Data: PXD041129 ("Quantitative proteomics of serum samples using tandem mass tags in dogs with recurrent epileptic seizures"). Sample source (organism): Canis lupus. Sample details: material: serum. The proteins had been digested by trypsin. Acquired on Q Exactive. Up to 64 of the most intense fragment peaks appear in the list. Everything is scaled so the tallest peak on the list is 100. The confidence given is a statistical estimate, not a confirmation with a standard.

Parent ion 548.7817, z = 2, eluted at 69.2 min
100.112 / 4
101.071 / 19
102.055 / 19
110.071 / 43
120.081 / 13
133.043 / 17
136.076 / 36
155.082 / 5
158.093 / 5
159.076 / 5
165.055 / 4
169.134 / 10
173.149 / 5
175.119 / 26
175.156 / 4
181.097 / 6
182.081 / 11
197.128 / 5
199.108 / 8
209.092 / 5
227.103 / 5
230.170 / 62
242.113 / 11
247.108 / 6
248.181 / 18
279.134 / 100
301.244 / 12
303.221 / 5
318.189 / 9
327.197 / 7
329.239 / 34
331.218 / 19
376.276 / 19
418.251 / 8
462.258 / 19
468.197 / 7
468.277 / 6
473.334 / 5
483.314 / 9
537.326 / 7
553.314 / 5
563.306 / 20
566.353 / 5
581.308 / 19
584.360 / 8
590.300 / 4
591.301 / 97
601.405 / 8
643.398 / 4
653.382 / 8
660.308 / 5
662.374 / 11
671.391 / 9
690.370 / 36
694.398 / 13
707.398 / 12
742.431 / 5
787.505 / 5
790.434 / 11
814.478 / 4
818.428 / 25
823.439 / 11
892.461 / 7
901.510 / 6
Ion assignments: imm. Q (101.07); imm. E (102.06); imm. Y (136.08); y1 (182.08); intact tag (230.17); y2 (279.13); a1 (303.22); b1 (331.22); b2 (462.26); a3 (563.31); b3 (591.30); a4 (662.37); b4 (690.37); a5 (790.43); b5 (818.43)
Candidate peptides:
- [TMT6plex]-TMEVQPY 0.98
Modifications: a TMT 6/10/11-plex tag on the N-terminus; Chemical formula: C46[13C]4H78N9[15N]O15S; Bonds covered: 6 of 6; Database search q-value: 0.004; Protein: Complement C3 (C3, A0A8C0NYP3); Protein positions: 488-494; Species: Canis lupus; Measured neutral mass: 1095.549 Da; Termini: one end was not made by the enzyme; Order not shown by the fragments: none